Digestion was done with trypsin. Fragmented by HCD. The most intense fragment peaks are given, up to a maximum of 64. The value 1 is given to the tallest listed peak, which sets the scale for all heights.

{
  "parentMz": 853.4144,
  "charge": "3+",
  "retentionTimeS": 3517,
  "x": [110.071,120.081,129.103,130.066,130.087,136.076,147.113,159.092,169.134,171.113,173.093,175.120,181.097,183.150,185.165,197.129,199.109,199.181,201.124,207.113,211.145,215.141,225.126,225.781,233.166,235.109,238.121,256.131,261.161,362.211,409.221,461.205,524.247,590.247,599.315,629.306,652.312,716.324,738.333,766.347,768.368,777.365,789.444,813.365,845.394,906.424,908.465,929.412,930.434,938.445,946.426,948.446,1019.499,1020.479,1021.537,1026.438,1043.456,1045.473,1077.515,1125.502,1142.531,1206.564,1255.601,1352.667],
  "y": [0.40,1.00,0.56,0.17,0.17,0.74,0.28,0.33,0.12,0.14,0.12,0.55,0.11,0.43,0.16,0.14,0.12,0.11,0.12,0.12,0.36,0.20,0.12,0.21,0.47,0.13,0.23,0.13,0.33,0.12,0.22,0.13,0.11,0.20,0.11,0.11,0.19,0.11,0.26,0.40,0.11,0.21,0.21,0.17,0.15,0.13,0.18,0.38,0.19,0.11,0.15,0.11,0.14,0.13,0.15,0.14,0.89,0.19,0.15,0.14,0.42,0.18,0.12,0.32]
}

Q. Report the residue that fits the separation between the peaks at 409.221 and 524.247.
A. The spacing of 115.026 matches aspartate (D), whose residue mass is 115.027.

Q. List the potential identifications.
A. FITPSAPSFEEPLVNYNQDAYR
Certainty: confident, 99%
Close rivals: none in contention

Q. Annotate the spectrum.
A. y1 at 175.120, y3 at 409.221, y4 at 524.247, y5 at 652.312, y6 at 766.347, y7 at 929.412, y8 at 1043.456, y9 at 1142.531, y10 at 1255.601, y11 at 1352.667, b2 at 261.161, b3 at 362.211, b10 at 1077.515, b11 at 1206.564, y8-NH3 at 1026.438, y9-NH3 at 1125.502, b6-H2O at 599.315, a2 at 233.166, internal TP-CO at 171.113, internal TP-H2O at 181.097, internal PL-CO at 183.150, internal IT-H2O at 197.129, internal TP at 199.109, internal SF-CO at 207.113, internal PL at 211.145, internal IT at 215.141, internal SF at 235.109, internal PSA-H2O at 238.121, internal PSA at 256.131, internal PSFE at 461.205, internal PSFEE at 590.247, imm F at 120.081, imm Y at 136.076

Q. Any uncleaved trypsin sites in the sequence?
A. Zero missed sites.

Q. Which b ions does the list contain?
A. b2, b3, b10 and b11.